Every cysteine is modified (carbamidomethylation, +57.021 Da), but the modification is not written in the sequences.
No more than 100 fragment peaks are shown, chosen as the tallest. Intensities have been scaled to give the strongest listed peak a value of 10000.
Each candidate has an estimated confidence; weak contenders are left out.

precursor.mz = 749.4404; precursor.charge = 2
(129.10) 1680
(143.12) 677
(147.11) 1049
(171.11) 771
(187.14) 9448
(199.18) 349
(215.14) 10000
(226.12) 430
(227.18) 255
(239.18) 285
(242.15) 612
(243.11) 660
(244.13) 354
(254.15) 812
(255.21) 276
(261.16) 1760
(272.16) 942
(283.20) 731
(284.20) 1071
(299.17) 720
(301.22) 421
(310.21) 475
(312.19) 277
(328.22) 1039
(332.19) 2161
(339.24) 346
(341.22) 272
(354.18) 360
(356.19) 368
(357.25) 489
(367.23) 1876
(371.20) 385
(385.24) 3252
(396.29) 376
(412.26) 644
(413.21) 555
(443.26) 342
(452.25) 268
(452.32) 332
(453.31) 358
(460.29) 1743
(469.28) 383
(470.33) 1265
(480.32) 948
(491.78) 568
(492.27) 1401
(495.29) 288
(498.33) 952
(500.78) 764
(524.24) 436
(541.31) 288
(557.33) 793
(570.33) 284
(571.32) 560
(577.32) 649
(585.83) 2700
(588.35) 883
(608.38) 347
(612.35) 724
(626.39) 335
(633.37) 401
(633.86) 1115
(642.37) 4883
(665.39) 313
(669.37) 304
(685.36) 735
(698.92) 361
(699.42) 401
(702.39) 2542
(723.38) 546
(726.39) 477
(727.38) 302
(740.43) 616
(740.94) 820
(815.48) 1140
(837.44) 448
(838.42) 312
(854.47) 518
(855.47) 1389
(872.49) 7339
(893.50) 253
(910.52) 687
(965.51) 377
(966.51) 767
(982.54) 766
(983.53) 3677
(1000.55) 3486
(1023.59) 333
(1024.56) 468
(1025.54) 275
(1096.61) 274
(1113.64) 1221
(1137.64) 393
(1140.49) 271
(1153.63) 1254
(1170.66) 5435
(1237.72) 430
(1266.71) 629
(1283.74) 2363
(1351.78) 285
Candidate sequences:
- TLLGLQGLNQKANK, probability 0.99
Mods: none
Error: -0.8 ppm
Precursor neutral mass: 1496.866 Da
Residues whose order the peaks leave open: none
Peak annotations: {"b2": 215.14, "a2": 187.14, "y8": 872.49, "y11": 1170.66, "y12²⁺": 642.37, "y9-NH3": 983.53, "y9": 1000.55, "b4": 385.24, "y11²⁺": 585.83, "y6": 702.39, "y12": 1283.74, "y3": 332.19, "b4-H2O": 367.23, "y2": 261.16, "y4": 460.29, "y1-H2O": 129.10, "y9-NH3²⁺": 492.27, "y8-NH3": 855.47, "a5": 470.33, "y11-NH3": 1153.63, "y10": 1113.64, "y7": 815.48, "y12-NH3²⁺": 633.86, "internal LLG": 284.20, "y1": 147.11, "b3": 328.22, "b5": 498.33, "b5-H2O": 480.32, "y5": 588.35, "precursor-H2O²⁺ iso1": 740.94, "y10²⁺": 557.33, "internal LG": 171.11, "y9²⁺": 500.78, "y6-NH3": 685.36, "internal GLQ": 299.17, "internal LG-CO": 143.12, "internal NQ": 243.11, "y11-NH3²⁺": 577.32, "internal LGLQ": 412.26, "y12-NH3": 1266.71, "precursor-H2O²⁺": 740.43, "internal LQ": 242.15, "y5-NH3": 571.32, "internal QGLN": 413.21, "a4": 357.25, "b3-H2O": 310.21, "b12": 1237.72, "internal NQK": 371.20, "internal LNQ": 356.19, "y13²⁺": 698.92, "y2-NH3": 244.13, "internal LL-CO": 199.18, "b6-H2O": 608.38, "y4-NH3": 443.26, "b6": 626.39, "b7-H2O": 665.39, "b13": 1351.78, "y10-NH3": 1096.61, "internal LL": 227.18}

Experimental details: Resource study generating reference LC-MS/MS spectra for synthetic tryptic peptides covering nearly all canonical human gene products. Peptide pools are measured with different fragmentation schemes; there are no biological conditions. Sample conditions: run type: standard. The spectra were recorded with HCD fragmentation. The sample consists of synthetic peptides.